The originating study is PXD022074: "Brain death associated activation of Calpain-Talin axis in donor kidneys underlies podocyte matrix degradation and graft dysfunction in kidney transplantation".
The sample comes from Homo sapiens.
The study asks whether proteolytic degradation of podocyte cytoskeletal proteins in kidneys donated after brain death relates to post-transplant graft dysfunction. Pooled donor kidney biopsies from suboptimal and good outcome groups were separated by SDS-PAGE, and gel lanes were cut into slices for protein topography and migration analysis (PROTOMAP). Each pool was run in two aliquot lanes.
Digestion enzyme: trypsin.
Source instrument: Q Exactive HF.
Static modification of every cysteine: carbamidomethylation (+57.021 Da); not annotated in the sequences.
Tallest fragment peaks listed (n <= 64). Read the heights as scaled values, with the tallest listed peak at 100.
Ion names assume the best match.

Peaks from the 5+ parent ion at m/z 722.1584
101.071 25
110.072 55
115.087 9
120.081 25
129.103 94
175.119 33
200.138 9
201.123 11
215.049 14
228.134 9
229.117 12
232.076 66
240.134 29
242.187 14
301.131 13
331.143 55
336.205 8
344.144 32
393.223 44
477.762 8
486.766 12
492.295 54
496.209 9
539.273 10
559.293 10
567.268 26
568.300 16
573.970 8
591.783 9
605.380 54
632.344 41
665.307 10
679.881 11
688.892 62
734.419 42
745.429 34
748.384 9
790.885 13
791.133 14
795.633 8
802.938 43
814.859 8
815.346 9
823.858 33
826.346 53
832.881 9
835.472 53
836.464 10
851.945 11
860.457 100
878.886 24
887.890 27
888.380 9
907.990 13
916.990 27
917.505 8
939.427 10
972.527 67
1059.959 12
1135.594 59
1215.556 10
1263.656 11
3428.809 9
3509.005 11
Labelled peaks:
860.457,y14²⁺
972.527,y8
232.076,b2
688.892,y11²⁺
1135.594,y9
331.143,b3
110.072,immonium H
492.295,y4
605.380,y5
826.346,b8
835.472,y7
393.223,y3
802.938,y13²⁺
734.419,y6
632.344,y10²⁺
745.429,y12²⁺
823.858,b15²⁺
175.119,y1
344.144,int(LDD)
916.990,y15²⁺
887.890,b16²⁺
567.268,b5
120.081,immonium F
101.071,immonium Q
878.886,b16-H2O²⁺
568.300,y9²⁺
242.187,int(LK)
907.990,y15-H2O²⁺
301.131,int(YH)
486.766,y8²⁺
229.117,int(DL)
851.945,y14-NH3²⁺
201.123,int(DL-CO)
679.881,y11-H2O²⁺
665.307,b12²⁺
939.427,b9
539.273,a5
559.293,y9-H2O²⁺
815.346,b15-NH3²⁺
591.783,b11²⁺
573.970,y14³⁺
814.859,b15-H2O²⁺
477.762,y8-H2O²⁺
336.205,int(VVH)
Possible identities: {"ACVVHGSDLKDM(ox)TSEQLDDILKYHTEIVFAR": "high"}
Formula: C156H248N42O52S2 | Precursor error: +1.7 ppm | Taxon: Homo sapiens